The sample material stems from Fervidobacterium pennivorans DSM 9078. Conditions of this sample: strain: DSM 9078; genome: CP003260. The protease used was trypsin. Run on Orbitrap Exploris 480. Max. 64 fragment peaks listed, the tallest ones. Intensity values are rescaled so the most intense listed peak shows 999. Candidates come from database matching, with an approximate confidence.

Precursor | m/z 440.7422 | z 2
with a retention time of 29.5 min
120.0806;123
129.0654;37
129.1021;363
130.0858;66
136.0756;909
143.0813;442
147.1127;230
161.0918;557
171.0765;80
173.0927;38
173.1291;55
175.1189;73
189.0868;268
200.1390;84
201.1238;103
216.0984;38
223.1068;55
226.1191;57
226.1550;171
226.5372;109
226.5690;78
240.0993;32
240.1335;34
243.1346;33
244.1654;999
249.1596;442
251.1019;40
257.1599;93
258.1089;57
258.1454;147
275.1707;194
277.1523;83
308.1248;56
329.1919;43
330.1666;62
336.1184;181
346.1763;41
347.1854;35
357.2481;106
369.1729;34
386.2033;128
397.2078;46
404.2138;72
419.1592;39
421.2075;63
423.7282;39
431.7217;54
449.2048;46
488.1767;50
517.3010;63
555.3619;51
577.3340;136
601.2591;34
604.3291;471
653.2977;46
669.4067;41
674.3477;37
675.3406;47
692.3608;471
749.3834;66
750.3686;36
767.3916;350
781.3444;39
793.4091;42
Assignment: IYSLEQK
Estimated probability: 0.99
Elemental formula: C40H65N9O13
Calculated mass: 879.4702 Da
Precursor error: -0.4 ppm
Backbone bonds with an ion: 6 of 6
From protein: Glycosyl hydrolase-like 10 domain-containing protein (Ferpe_1019, H9UC85)
Measured neutral mass: 879.470 Da
Peak annotations:
120.0806;123 [n/a]
129.0654;37 [n/a]
129.1021;363 [y1-H2O]
130.0858;66 [y1-NH3]
136.0756;909 [immonium Y]
143.0813;442 [n/a]
147.1127;230 [y1]
161.0918;557 [n/a]
171.0765;80 [n/a]
173.0927;38 [n/a]
173.1291;55 [n/a]
175.1189;73 [n/a]
189.0868;268 [n/a]
200.1390;84 [n/a]
201.1238;103 [n/a]
216.0984;38 [n/a]
223.1068;55 [n/a]
226.1191;57 [n/a]
226.1550;171 [n/a]
226.5372;109 [n/a]
226.5690;78 [n/a]
240.0993;32 [n/a]
240.1335;34 [n/a]
243.1346;33 [n/a]
244.1654;999 [n/a]
249.1596;442 [a2]
251.1019;40 [n/a]
257.1599;93 [y2-H2O]
258.1089;57 [n/a]
258.1454;147 [y2-NH3]
275.1707;194 [y2]
277.1523;83 [b2]
308.1248;56 [n/a]
329.1919;43 [n/a]
330.1666;62 [int(SLE)]
336.1184;181 [n/a]
346.1763;41 [b3-H2O]
347.1854;35 [n/a]
357.2481;106 [n/a]
369.1729;34 [n/a]
386.2033;128 [y3-H2O]
397.2078;46 [n/a]
404.2138;72 [y3]
419.1592;39 [n/a]
421.2075;63 [n/a]
423.7282;39 [n/a]
431.7217;54 [n/a]
449.2048;46 [n/a]
488.1767;50 [n/a]
517.3010;63 [y4]
555.3619;51 [n/a]
577.3340;136 [n/a]
601.2591;34 [n/a]
604.3291;471 [y5]
653.2977;46 [n/a]
669.4067;41 [n/a]
674.3477;37 [n/a]
675.3406;47 [n/a]
692.3608;471 [n/a]
749.3834;66 [y6-H2O]
750.3686;36 [y6-NH3]
767.3916;350 [y6]
781.3444;39 [n/a]
793.4091;42 [n/a]